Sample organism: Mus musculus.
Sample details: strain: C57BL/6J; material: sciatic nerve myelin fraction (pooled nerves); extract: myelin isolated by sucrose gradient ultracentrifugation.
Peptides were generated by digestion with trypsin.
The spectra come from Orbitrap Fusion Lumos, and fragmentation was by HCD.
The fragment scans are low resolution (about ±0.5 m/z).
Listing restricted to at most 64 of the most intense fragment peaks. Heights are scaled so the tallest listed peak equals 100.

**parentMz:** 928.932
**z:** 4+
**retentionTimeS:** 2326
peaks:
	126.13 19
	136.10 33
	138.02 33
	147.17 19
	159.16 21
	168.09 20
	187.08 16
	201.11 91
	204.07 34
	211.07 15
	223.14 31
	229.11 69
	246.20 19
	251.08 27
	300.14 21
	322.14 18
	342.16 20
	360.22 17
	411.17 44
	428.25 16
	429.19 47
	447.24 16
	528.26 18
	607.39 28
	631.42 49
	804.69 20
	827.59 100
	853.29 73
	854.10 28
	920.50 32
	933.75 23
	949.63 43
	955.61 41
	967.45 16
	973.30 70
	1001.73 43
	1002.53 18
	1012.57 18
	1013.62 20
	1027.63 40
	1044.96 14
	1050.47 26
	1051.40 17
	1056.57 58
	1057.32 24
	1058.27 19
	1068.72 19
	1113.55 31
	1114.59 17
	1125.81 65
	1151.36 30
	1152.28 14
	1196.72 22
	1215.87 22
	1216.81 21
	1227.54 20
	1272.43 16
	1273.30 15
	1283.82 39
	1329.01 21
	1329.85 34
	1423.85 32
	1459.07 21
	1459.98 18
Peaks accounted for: 147.17 y1 +K, 246.20 y2 +V, 607.39 y5 +PTY, 1012.57 y8 +FEE, 1113.55 y9 +T, 1001.73 y17++, 1215.87 y20++ +EWL, 1272.43 y21++ +L, 1329.01 y22++ +N, 920.50 y23+++ +T, 1459.07 y25++ +AS, 1056.57 y27+++ +SY, 229.11 b2 +EV, 360.22 b3 +M, 447.24 b4 +S, 211.07 b2-H2O, 342.16 b3-H2O, 429.19 b4-H2O, 201.11 a2, 528.26 b5-H2O or b10++, 1151.36 y19++ or b11-H2O, 136.10 immonium Y, 159.16 immonium W, 1114.59 y9 iso1
First choice: EVMSVSYASTNLEWLHGCPPPYHTFEEPTYVK isolated at M+1 - speculative or EVMSVSYASTN(+0.98)LEWLHGCPPPYHTFEEPTYVK - speculative
The extra dalton could be deamidation or an isotope peak.